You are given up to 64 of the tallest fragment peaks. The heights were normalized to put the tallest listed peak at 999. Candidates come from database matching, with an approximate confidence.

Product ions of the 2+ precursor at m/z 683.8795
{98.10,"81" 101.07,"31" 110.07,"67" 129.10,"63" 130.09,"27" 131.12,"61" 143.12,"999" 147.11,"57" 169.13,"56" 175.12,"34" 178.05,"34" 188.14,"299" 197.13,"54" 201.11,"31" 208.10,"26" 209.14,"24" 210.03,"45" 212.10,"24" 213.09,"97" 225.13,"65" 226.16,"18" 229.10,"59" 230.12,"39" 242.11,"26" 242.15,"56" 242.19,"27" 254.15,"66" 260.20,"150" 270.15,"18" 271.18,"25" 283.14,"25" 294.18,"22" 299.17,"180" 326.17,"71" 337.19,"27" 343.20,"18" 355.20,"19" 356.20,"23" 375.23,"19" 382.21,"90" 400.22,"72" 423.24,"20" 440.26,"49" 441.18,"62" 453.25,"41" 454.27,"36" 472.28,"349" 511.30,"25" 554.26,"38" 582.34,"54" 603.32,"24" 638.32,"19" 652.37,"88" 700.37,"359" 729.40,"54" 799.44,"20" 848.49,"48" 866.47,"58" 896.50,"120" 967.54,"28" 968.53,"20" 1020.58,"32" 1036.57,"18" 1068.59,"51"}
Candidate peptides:
- (cam)-LQTAPVPMPDLK, 75%
Measured neutral mass: 1365.744 Da
Fragment ions: 101.07 -> Q immonium, 129.10 -> y1-H2O, 130.09 -> y1-NH3, 143.12 -> a1, 147.11 -> y1, 169.13 -> internal-PV-CO, 197.13 -> internal-PV, 201.11 -> internal-PM-CO, 212.10 -> internal-QT-H2O, 213.09 -> internal-PD, 229.10 -> internal-PM, 230.12 -> internal-QT, 242.19 -> y2-H2O, 260.20 -> y2, 270.15 -> internal-TAP, 271.18 -> a2, 294.18 -> internal-PVP, 299.17 -> b2, 326.17 -> internal-PDL, 375.23 -> y3, 382.21 -> b3-H2O, 400.22 -> b3, 441.18 -> internal-PMPD, 453.25 -> b4-H2O, 454.27 -> y4-H2O, 472.28 -> y4, 554.26 -> internal-PMPDL, 603.32 -> y5, 700.37 -> y6, 799.44 -> y7, 896.50 -> y8, 967.54 -> y9, 1068.59 -> y10

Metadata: The specimen is from Homo sapiens. Experimental condition: material: postmortem brain; clinical group: progressive supranuclear palsy; treatment: pull-down with T18 anti-misfolded tau antibody. Digestion: trypsin. MS instrument: Q Exactive | fragmentation: HCD.